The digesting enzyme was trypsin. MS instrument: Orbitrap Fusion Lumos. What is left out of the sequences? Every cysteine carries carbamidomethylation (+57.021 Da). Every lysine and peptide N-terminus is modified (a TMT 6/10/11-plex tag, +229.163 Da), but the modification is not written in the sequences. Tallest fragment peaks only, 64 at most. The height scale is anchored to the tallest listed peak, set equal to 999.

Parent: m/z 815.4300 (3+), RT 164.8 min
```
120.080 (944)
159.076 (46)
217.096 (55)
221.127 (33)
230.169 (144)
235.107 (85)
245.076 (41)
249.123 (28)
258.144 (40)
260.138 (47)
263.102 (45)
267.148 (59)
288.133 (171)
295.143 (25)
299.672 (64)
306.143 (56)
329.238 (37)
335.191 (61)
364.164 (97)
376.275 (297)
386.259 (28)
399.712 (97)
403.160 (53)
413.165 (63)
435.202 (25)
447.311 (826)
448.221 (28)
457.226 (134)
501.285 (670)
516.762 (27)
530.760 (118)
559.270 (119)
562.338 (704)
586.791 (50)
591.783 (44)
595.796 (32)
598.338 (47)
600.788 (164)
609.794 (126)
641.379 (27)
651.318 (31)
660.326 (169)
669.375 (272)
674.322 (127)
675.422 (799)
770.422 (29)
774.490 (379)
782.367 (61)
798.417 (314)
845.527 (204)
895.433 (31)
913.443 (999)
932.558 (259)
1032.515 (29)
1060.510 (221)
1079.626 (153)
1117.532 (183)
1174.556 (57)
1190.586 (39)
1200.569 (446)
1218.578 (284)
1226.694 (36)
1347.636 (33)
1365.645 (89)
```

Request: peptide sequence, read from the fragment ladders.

The precursor's neutral mass is 2443.268 Da, given m/z 815.4300 and charge 3+.

y ladder, read from the C-terminal end, beginning with water plus a proton (19.018):
y1 376.275: +357.257 = K(+229.16)
y2 447.311: +71.036 = A
y3 562.338: +115.027 = D
y4 675.422: +113.084 = L/I
y5 774.490: +99.068 = V
y6 845.527: +71.037 = A
y7 932.558: +87.031 = S
y8 1079.626: +147.068 = F
y9 1226.694: +147.068 = F
MH+ exceeds the last y ion by 1217.58, corresponding to a gap, left open

b ladder as read from the N-terminus, with a proton (1.007) as the base:
b1 329.238: +328.231 = V with the terminal +229.16
b2 386.259: +57.021 = G
b3 501.285: +115.026 = D
b4 598.338: +97.053 = P
b5 669.375: +71.037 = A
b6 798.417: +129.042 = E
b7 913.443: +115.026 = D
b8 1060.510: +147.067 = F
b9 1117.532: +57.022 = G
b10 1218.578: +101.046 = T
b11 1365.645: +147.067 = F

The peptide comes out as VGDPAEDFGTFFSAVIDAK, calculated mass 2443.268 Da. These steps cannot tell L from I.

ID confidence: 99%
What each peak is:
120.080  imm(F)
159.076  int(GT)
217.096  int(FS-H2O)
221.127  int(TF-CO)
230.169  cleaved tag
235.107  int(FS)
245.076  int(ED)
249.123  int(TF)
258.144  int(SAV)
263.102  int(DF)
267.148  int(FF-CO)
288.133  int(FGT-H2O)
295.143  int(FF)
306.143  int(FGT)
329.238  b1
376.275  y1
386.259  b2
413.165  int(DPAE)
447.311  y2
501.285  b3
562.338  y3
598.338  b4
641.379  a5
669.375  b5
675.422  y4
770.422  a6
774.490  y5
798.417  b6
845.527  y6
895.433  b7-H2O
913.443  b7
932.558  y7
1032.515  a8
1060.510  b8
1079.626  y8
1117.532  b9
1190.586  a10
1200.569  b10-H2O
1218.578  b10
1226.694  y9
1347.636  b11-H2O
1365.645  b11